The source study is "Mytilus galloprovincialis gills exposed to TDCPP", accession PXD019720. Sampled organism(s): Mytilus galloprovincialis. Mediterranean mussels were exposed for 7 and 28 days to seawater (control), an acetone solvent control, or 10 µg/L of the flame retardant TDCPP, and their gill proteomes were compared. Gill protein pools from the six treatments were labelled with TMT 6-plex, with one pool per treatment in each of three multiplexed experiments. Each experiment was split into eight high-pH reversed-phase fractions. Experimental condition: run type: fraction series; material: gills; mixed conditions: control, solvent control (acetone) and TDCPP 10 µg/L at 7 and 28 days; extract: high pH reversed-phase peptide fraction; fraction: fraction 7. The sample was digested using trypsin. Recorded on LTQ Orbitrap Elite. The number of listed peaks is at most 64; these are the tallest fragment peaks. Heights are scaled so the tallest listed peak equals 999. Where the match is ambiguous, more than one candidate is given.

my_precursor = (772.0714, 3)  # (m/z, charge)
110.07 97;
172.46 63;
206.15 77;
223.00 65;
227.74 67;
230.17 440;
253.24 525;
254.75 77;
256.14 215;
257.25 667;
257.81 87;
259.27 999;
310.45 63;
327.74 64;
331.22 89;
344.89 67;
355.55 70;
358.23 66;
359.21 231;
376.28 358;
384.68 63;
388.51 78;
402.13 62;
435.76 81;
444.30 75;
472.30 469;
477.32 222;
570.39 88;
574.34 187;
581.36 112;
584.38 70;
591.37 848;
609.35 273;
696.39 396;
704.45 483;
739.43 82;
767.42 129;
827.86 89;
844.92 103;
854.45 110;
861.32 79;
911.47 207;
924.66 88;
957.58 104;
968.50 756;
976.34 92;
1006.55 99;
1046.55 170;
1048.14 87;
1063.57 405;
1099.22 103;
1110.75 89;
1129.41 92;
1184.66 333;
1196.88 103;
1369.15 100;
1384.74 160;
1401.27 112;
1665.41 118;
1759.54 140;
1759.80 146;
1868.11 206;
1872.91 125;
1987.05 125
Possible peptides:
  [+229.1629]-EIHSASGGPWGGNMINTK[+229.1629], probability 99%
PTMs: a TMT 6/10/11-plex tag on the N-terminus and a TMT 6/10/11-plex tag on K18 | Chemical formula: C95[13C]8H162N26[15N]2O30S | Calculated mass: 2313.1941 Da | Protein: PH domain-containing protein (MGAL_10B044939, A0A8B6BYC6) | Location: 389-406 | Protein's organism: Mytilus galloprovincialis | Measured neutral mass: 2313.192 Da | Order taken from the database: P9-W10, G12-M14
Identified fragments: 376.28 is y1+, 477.32 is y2+, 591.37 is y3+, 704.45 is y4+, 1006.55 is y7+, 1063.57 is y8+, 359.21 is b1+, 472.30 is b2+, 609.35 is b3+, 696.39 is b4+, 767.42 is b5+, 854.45 is b6+, 911.47 is b7+, 968.50 is b8+, 574.34 is y3-NH3+, 1046.55 is y8-NH3+, 844.92 is y15-NH3++, 331.22 is a1+, 444.30 is a2+, 581.36 is a3+, 739.43 is a5+, 110.07 is imm H, 230.17 is whole tag